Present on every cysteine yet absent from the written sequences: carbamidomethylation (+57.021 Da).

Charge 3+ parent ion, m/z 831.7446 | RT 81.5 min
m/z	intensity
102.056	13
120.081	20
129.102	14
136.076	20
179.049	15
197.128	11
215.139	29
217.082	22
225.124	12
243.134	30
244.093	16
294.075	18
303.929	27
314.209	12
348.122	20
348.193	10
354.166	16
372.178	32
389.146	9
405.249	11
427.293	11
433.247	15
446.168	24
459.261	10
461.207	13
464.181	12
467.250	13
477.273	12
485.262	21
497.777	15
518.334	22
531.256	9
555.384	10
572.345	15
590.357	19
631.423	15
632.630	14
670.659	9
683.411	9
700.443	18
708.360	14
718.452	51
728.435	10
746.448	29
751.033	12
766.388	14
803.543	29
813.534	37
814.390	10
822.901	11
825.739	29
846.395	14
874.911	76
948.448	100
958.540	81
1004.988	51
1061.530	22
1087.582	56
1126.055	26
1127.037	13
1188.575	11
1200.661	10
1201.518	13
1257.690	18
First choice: ELELLFGCHVEGDAAETPPRPR
ID confidence: high, 90%
Competing matches: none found
Mods: only the fixed ones
Formula: C108H169N31O35S
Calculated monoisotopic mass: 2492.2118 Da
Error: +0.1 ppm
Matched intensity: 41%
Cleavages seen: 8 of 21
Order not fixed by the main ion series: E1-L2, H9-D13, A14-R22
Matched peaks:
m/z 497.777: y9(2+)
m/z 766.388: y14(2+)
m/z 846.395: y15(2+)
m/z 874.911: y16(2+)
m/z 948.448: y17(2+)
m/z 1004.988: y18(2+)
m/z 1061.530: y19(2+)
m/z 1126.055: y20(2+)
m/z 751.033: y20(3+)
m/z 243.134: b2
m/z 372.178: b3
m/z 485.262: b4
m/z 225.124: b2-H2O
m/z 354.166: b3-H2O
m/z 467.250: b4-H2O
m/z 102.056: a1
m/z 215.139: a2
m/z 825.739: p-H2O(3+)
m/z 244.093: int(GDA)
m/z 120.081: immonium F

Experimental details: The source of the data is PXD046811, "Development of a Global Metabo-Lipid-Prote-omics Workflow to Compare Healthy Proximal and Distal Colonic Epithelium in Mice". Species: Mus musculus. Recorded for this sample: genotype: wild type; health: healthy. Peptides were produced with trypsin as the protease. Instrument: Q Exactive HF-X, HCD.